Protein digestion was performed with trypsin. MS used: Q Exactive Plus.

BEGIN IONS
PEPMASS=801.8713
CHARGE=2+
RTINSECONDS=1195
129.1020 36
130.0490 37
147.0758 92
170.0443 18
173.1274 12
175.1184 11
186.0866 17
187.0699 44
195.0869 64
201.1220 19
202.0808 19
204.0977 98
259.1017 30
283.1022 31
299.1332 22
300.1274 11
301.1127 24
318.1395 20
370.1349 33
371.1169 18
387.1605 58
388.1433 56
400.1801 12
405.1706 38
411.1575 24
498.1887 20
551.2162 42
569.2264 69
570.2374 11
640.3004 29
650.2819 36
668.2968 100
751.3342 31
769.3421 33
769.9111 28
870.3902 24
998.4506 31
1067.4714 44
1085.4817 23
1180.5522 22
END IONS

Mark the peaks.
147.0758 y1 +Q | 204.0977 y2 +G | 318.1395 y3 +N | 405.1706 y4 +S | 195.0869 b2 +GH | 411.1575 b4 +TD | 498.1887 b5 +S | 569.2264 b6 +A | 668.2968 b7 +V | 769.3421 b8 +T | 870.3902 b9 +T | 998.4506 b10 +Q | 1085.4817 b11 +S | 130.0490 y1-NH3 | 186.0866 y2-H2O | 187.0699 y2-NH3 | 300.1274 y3-H2O | 301.1127 y3-NH3 | 387.1605 y4-H2O | 388.1433 y4-NH3 | 551.2162 b6-H2O | 650.2819 b7-H2O | 751.3342 b8-H2O | 1067.4714 b11-H2O | 1180.5522 b12-H2O | 640.3004 a7 | 173.1274 int. VT-CO | 201.1220 int. VT | 202.0808 int. SN | 259.1017 int. SNG

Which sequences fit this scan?
* GHTDSAVTTQSISNGQ, near certain

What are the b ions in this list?
b2, b4, b5, b6, b7, b8, b9, b10 and b11.

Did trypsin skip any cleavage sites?
Zero missed sites.